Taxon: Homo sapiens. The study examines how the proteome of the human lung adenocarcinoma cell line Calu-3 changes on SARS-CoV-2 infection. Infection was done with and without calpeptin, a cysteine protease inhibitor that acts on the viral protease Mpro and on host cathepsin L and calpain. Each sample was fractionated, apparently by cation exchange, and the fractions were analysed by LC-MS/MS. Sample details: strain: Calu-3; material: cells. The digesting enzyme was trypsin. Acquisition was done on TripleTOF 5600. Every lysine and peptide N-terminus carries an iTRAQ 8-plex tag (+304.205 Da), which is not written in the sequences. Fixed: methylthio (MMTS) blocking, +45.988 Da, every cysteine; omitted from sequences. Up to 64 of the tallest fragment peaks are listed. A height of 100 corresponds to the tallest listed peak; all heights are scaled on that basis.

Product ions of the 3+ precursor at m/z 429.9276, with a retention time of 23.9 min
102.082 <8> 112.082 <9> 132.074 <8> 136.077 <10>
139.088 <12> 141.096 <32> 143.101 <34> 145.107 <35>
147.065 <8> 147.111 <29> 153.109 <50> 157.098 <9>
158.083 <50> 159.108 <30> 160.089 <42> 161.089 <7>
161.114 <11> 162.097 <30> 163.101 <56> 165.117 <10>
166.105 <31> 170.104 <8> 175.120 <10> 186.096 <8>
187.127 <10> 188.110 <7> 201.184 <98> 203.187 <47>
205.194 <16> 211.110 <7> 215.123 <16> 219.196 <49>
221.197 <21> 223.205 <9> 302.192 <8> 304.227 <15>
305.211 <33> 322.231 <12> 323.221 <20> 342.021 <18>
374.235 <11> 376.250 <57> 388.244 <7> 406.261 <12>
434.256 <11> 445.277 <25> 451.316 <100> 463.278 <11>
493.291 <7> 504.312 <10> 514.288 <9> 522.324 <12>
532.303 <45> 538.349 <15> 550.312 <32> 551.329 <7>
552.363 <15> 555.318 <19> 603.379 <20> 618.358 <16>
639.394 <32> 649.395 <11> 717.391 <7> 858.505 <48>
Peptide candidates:
- ASSVSTK: almost certain
Formula: C41[13C]14H98N14[15N]2O18
Calculated mass: 1286.7655 Da
Precursor mass error: -3.5 ppm
Matched intensity: 22%
Backbone bonds with an ion: 6 of 6
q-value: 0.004
Observed mass: 1286.761 Da
Order taken from the database: none
Explained peaks: y1 (451.316), b1 (376.250), b3-H2O (532.303), tag ion (305.211), b3 (550.312), y3 (639.394), y2 (552.363), b2 (463.278)